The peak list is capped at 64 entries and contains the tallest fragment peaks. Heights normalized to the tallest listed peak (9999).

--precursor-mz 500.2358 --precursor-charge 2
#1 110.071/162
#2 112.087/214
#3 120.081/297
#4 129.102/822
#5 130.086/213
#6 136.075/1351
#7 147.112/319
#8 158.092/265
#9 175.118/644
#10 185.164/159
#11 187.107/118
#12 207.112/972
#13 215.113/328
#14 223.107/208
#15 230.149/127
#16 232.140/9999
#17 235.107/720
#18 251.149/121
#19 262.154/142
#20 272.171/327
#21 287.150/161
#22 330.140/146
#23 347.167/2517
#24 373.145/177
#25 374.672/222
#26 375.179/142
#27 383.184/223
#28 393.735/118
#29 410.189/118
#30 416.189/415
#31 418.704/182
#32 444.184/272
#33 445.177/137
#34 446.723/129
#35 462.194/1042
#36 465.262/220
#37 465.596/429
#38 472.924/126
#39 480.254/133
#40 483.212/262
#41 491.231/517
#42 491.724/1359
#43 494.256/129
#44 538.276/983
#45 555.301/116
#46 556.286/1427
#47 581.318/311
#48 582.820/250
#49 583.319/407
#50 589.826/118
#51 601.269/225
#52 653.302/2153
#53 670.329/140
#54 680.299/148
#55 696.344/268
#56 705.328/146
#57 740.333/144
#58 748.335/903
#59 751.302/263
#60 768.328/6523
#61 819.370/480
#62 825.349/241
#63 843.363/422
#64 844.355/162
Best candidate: YAFRDDGR
How sure: very strong, 99%
Molecular formula: C43H62N14O14
Calculated mass: 998.4570 Da
Precursor error: +0.1 ppm
Intensity explained: 78%
Cleavages seen: 6 of 7
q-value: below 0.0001
Neutral mass: 998.457 Da
Order not shown by the fragments: F3-R4
Identified fragments: 232.140 = y2; 768.328 = b6; 347.167 = y3; 653.302 = b5; 491.724 = prec-NH3²⁺; 136.075 = Y immonium; 462.194 = y4; 538.276 = b4; 207.112 = a2; 748.335 = y6-NH3; 235.107 = b2; 175.118 = y1; 491.231 = prec-H2O²⁺; 819.370 = y7-NH3; 215.113 = y2-NH3; 120.081 = F immonium; 444.184 = y4-H2O; 158.092 = y1-NH3; 751.302 = b6-NH3; 825.349 = b7; 601.269 = y5-NH3; 383.184 = y6²⁺; 374.672 = y6-NH3²⁺; 112.087 = R-NH3 immonium; 418.704 = y7²⁺; 330.140 = y3-NH3; 740.333 = a6; 410.189 = y7-NH3²⁺

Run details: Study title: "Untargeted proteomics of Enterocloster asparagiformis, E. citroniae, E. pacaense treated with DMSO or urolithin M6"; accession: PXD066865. Sample details: material: cell lysate; treatment: vehicle (DMSO); time: 4 h. The proteins underwent trypsin digestion. Acquisition instrument: Orbitrap Fusion.